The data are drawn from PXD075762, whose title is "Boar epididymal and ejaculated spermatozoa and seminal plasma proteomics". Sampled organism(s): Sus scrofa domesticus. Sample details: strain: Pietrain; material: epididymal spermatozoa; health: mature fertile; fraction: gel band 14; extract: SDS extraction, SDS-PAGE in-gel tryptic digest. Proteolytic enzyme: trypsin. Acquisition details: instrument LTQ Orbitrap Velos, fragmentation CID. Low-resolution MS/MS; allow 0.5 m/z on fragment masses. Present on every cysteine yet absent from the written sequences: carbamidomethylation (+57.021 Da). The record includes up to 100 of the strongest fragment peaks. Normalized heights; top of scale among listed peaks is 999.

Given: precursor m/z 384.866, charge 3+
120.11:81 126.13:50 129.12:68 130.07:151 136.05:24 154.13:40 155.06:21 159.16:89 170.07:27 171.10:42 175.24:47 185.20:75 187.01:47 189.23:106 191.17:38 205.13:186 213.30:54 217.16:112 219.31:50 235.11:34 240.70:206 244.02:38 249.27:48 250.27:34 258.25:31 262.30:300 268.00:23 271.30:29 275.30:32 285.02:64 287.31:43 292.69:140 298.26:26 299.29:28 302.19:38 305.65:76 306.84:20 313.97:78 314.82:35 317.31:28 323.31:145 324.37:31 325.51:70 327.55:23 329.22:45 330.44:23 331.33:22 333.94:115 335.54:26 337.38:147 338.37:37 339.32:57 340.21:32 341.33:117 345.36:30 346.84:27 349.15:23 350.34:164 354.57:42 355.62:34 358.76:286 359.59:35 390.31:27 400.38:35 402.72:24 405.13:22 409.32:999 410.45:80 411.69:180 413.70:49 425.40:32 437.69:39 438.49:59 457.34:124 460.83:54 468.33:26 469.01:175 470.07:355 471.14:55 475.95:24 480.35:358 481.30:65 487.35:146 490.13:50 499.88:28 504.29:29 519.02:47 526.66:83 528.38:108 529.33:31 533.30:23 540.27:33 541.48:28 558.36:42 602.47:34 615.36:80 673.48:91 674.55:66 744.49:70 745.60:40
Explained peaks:
m/z 175.24: y1
m/z 262.30: y2
m/z 409.32: y3
m/z 480.35: y4
m/z 240.70: y4²⁺
m/z 333.94: y5²⁺
m/z 469.01: y8²⁺
m/z 217.16: b2
m/z 345.36: b3
m/z 487.35: b5
m/z 673.48: b6
m/z 337.38: b6²⁺
m/z 744.49: b7
m/z 189.23: a2
m/z 317.31: a3
m/z 120.11: imm. F
m/z 159.16: imm. W
m/z 410.45: y3 iso1
m/z 481.30: y4 iso1
m/z 745.60: b7 iso1
Proposed peptide: SEKAAWAFSR (prob. 99%)
PTMs: none
Chemical formula: C52H77N15O15
Monoisotopic mass: 1151.5724 Da
Intensity explained: 41%
Bond coverage: 7 of 9
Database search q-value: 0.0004
Order taken from the database: S1-E2